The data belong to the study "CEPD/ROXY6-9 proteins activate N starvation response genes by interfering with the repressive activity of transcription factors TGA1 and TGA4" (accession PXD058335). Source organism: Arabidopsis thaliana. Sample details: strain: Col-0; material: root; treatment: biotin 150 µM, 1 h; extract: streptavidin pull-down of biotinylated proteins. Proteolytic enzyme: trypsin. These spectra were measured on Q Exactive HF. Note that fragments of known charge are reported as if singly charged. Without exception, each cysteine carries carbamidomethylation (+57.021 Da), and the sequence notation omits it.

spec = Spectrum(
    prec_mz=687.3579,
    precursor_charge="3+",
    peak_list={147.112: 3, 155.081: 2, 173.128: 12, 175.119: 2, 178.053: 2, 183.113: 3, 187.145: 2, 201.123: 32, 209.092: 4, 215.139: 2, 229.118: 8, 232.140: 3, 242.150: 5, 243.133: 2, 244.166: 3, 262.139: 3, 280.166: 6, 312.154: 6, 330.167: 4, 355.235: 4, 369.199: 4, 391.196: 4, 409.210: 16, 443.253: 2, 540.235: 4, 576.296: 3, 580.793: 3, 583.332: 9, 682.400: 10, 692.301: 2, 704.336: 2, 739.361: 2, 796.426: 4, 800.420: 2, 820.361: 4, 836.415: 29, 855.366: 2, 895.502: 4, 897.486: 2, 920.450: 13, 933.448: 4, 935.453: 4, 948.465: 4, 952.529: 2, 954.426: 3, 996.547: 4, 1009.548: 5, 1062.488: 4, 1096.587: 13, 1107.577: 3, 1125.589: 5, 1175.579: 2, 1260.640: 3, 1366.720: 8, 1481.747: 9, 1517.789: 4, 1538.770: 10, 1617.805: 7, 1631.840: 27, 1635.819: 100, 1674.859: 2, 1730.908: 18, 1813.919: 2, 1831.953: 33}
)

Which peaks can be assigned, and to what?
147.11: y1 +K; 262.14: y2 +D; 576.30: y5 +SNI; 739.36: y6 +Y; 836.42: y7 +P; 1260.64: y11; 1517.79: y13 +TR; 1631.84: y14 +N; 1730.91: y15 +V; 1831.95: y16 +T; 229.12: b2 +DL; 330.17: b3 +T; 800.42: b7; 897.49: b8 +P; 1125.59: b10 +EV; 312.15: b3-H2O; 1107.58: b10-H2O; 948.47: b17-H2O 2+; 201.12: a2

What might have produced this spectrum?
DLTVNTRPEVVPYSNIDK
How sure: confident

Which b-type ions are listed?
b2, b3, b7, b8 and b10.

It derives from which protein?
Protein BLISTER (BLI, Q9LIQ9), residues 124 to 141; the same sequence is also encoded elsewhere (other genes: 1).

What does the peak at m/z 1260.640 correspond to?
The peak at m/z 1260.640 is assigned to y11, which represents the last 11 residues (PEVVPYSNIDK), charge 1+.